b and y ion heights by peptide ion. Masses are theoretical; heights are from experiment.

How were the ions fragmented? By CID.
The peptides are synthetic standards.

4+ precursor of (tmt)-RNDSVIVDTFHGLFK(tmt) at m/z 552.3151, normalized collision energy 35
250.661 2 b2²⁺
308.174 5 b3²⁺
351.690 7 b4²⁺
376.276 33 y1
386.271 5 b1
401.224 7 b5²⁺
457.766 14 b6²⁺
489.292 7 y6²⁺
500.314 5 b2
502.296 2 y11³⁺
505.270 5 b11³⁺
507.301 12 b7²⁺
523.344 86 y2
531.306 14 y12³⁺
539.816 31 y7²⁺
564.814 81 b8²⁺
597.329 12 y8²⁺
607.663 5 y14³⁺
610.995 19 b14³⁺
615.341 57 b3
636.428 31 y3
646.864 10 y9²⁺
688.872 64 b10²⁺
693.450 100 y4
703.406 12 y10²⁺
752.940 5 y11²⁺
757.402 5 b11²⁺
785.912 5 b12²⁺
796.456 71 y12²⁺
801.442 2 b5
830.509 7 y5

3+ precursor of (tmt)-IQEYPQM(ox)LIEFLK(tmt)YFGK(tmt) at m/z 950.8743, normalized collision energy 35
600.355 100 b3
743.429 100 y4
763.419 100 b4
932.046 50 y11²⁺
1044.602 100 y13²⁺
1054.597 100 b13²⁺
1100.687 50 y5
1126.134 100 y14²⁺
1238.174 50 b16²⁺
1254.684 100 y16²⁺

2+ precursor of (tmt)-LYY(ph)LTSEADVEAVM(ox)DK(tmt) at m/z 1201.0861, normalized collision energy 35
343.254 3 b1
376.276 30 y1
491.303 8 y2
506.318 12 b2
638.338 10 y3
737.406 8 y4
749.347 17 b3
770.374 1 y12²⁺
808.444 18 y5
826.916 1 y13²⁺
862.431 23 b4
937.486 21 y6
963.479 13 b5
1029.963 2 y15²⁺
1036.555 40 y7
1050.511 3 b6
1151.582 100 y8
1179.554 24 b7
1222.619 22 y9
1250.591 22 b8
1351.661 10 y10
1365.618 67 b9
1438.693 15 y11
1464.686 26 b10
1539.741 14 y12
1593.729 29 b11
1652.825 8 y13
1664.766 14 b12
1763.834 22 b13
1895.855 4 y14
1910.870 4 b14

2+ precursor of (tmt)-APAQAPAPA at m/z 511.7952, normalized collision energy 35
187.108 75 y2
258.145 13 y3
301.207 8 b1
355.198 45 y4
398.260 6 b2
426.235 29 y5
469.297 17 b3
554.293 3 y6
597.356 12 b4
625.330 3 y7
668.393 58 b5
722.383 5 y8
765.446 64 b6
836.483 100 b7

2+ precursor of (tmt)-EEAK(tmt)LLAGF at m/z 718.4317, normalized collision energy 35
359.213 6 b1
458.779 24 b4²⁺
488.255 12 b2
515.321 61 b5²⁺
559.292 4 b3
571.863 100 b6²⁺
607.381 92 b7²⁺
635.892 30 b8²⁺
877.571 5 y6
916.550 3 b4
948.608 11 y7
1029.635 3 b5
1077.651 7 y8
1142.719 1 b6

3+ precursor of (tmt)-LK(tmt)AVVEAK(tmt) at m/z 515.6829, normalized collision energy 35
188.642 4 y1²⁺
288.681 2 y3²⁺
343.254 8 b1
350.760 22 b2²⁺
376.276 38 y1
386.278 62 b3²⁺
387.750 9 y5²⁺
423.268 3 y6²⁺
435.812 100 b4²⁺
447.313 37 y2
485.347 56 b5²⁺
549.868 53 b6²⁺
576.355 33 y3
585.387 20 b7²⁺
601.897 23 y7²⁺
675.424 51 y4
700.512 3 b2
771.549 20 b3
774.492 7 y5
845.529 7 y6
870.618 3 b4
969.686 2 b5
1098.729 1 b6
1169.766 1 b7

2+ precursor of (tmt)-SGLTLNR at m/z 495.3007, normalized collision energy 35
175.119 39 y1
289.162 10 y2
317.202 12 b1
374.224 13 b2
402.246 9 y3
487.308 93 b3
503.294 12 y4
588.355 84 b4
616.378 8 y5
673.399 44 y6
701.440 72 b5
815.482 100 b6

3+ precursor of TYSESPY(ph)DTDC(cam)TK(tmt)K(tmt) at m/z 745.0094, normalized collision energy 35
265.118 6 b2
352.150 2 b3
367.270 2 y2²⁺
376.276 7 y1
417.794 3 y3²⁺
481.193 5 b4
497.810 10 y4²⁺
568.225 6 b5
605.847 10 y6²⁺
663.360 7 y7²⁺
665.278 14 b6
733.534 26 y2
784.875 7 y8²⁺
833.402 100 y9²⁺
834.581 31 y3
876.918 73 y10²⁺
929.376 3 b13²⁺
941.439 5 y11²⁺
984.955 35 y12²⁺
994.612 2 y4

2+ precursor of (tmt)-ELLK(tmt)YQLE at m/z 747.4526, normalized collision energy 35
359.213 10 b1
472.297 28 b2
552.266 2 y4
553.355 19 b5²⁺
585.381 7 b3
617.384 100 b6²⁺
673.926 53 b7²⁺
909.524 10 y5
942.639 4 b4
1022.608 8 y6
1105.702 3 b5
1135.692 9 y7

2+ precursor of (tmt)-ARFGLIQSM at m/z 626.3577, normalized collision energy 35
237.090 6 y2
301.207 2 b1
331.203 2 b4²⁺
365.149 3 y3
387.745 8 b5²⁺
444.287 17 b6²⁺
457.308 4 b2
508.316 100 b7²⁺
551.832 43 b8²⁺
604.377 5 b3
661.398 2 b4
774.482 12 b5
795.407 1 y7
887.566 29 b6
951.508 4 y8
1015.625 16 b7
1102.657 2 b8

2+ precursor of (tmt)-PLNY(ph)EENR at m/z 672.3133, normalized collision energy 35
289.162 61 y2
327.223 1 b1
418.204 25 y3
440.307 29 b2
452.663 2 y6²⁺
509.206 1 y7²⁺
547.247 7 y4
554.350 26 b3
790.277 12 y5
797.380 21 b4
904.320 27 y6
926.422 58 b5
1017.404 12 y7
1055.465 100 b6
1169.508 47 b7

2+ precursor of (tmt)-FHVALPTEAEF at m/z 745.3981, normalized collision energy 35
295.129 1 y2
377.239 2 b1
399.247 12 b5²⁺
447.774 1 b6²⁺
498.297 3 b7²⁺
514.298 4 b2
562.819 20 b8²⁺
596.256 1 y5
598.337 43 b9²⁺
613.366 14 b3
662.859 100 b10²⁺
684.403 20 b4
693.309 51 y6
797.487 91 b5
806.393 8 y7
877.430 2 y8
976.499 1 y9
995.588 3 b7
1113.557 1 y10
1124.630 4 b8
1195.667 5 b9